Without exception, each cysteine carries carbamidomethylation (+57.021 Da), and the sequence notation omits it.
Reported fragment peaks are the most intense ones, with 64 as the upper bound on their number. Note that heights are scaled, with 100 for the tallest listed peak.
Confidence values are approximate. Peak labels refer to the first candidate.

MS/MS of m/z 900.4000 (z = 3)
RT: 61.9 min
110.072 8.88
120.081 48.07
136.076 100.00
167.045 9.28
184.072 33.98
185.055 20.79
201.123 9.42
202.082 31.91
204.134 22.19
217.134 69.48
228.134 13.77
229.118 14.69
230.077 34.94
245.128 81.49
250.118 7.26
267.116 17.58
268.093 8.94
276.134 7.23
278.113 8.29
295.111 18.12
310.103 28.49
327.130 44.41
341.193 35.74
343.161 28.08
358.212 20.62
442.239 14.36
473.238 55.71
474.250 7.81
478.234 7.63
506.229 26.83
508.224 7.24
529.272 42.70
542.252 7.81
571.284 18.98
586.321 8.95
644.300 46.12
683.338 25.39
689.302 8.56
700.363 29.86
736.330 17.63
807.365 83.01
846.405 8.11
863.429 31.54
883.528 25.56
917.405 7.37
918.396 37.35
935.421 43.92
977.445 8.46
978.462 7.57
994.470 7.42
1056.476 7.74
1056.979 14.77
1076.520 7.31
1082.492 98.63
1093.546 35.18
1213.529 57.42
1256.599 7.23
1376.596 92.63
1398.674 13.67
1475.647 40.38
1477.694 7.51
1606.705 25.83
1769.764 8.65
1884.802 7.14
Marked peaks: 204.134 y(2), 341.193 y(3), 442.239 y(4), 529.272 y(5), 644.300 y(6), 807.365 y(7), 935.421 y(8), 1082.492 y(9), 1213.529 y(10), 1376.596 y(11), 1606.705 y(13), 1769.764 y(14), 1884.802 y(15), 230.077 b(2), 327.130 b(3), 917.405 y(8)-18, 918.396 y(8)-17, 310.103 b(3)-17, 202.082 a(2), 201.123 internal-ID-28, 217.134 internal-PF-28, 229.118 internal-ID, 245.128 internal-PF, 267.116 internal-YM-28, 276.134 internal-FQ, 295.111 internal-YM, 358.212 internal-PFI, 473.238 internal-DPFI, 586.321 internal-PFIDL, 110.072 imm(H), 120.081 imm(F), 136.076 imm(Y)
Sequences that fit:
- NDPFIDLN[+0.9840]YMVYMFQYDSTHGK	65%
- NDPFIDLNYMVYMFQYDSTHGK at M+1	35%
Protein match: Glyceraldehyde-3-phosphate dehydrogenase (GAPDH, P04406); Residues: 34-55

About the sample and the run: The biological material was derived from Homo sapiens. Fragmentation method: HCD.